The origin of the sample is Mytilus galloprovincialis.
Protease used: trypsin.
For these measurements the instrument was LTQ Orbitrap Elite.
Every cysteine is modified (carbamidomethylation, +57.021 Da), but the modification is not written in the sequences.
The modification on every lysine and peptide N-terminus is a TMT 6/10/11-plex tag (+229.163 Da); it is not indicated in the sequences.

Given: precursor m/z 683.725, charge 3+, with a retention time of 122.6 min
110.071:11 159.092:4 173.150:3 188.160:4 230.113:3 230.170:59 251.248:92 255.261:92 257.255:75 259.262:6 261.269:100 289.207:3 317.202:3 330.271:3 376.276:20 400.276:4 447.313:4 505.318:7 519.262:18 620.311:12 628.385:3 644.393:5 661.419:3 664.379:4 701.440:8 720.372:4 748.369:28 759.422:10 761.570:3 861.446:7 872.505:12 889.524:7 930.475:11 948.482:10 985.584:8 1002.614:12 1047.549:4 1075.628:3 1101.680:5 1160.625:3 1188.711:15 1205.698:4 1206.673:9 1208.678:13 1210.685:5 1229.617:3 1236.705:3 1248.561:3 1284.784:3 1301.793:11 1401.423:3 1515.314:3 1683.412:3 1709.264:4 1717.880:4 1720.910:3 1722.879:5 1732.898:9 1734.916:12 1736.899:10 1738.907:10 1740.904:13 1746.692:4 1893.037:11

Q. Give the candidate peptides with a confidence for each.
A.
1) SSDTQLSVLLDREK	99%

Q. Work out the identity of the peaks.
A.
230.170	whole tag
289.207	a1
317.202	b1
376.276	y1
505.318	y2
519.262	b3
620.311	b4
644.393	y3-NH3
661.419	y3
720.372	a5
748.369	b5
759.422	y4-NH3
861.446	b6
872.505	y5-NH3
889.524	y5
930.475	b7-H2O
948.482	b7
985.584	y6-NH3
1002.614	y6
1047.549	b8
1101.680	y7
1160.625	b9
1188.711	y8
1284.784	y9-NH3
1301.793	y9

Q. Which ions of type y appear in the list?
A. y1, y2, y3, y5, y6, y7, y8 and y9.

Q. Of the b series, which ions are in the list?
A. b1, b3, b4, b5, b6, b7, b8 and b9.

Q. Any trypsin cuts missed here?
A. 1, after R12.

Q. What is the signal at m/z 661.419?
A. The peak at m/z 661.419 belongs to y3, i.e. the last 3 residues (REK), charge 1+.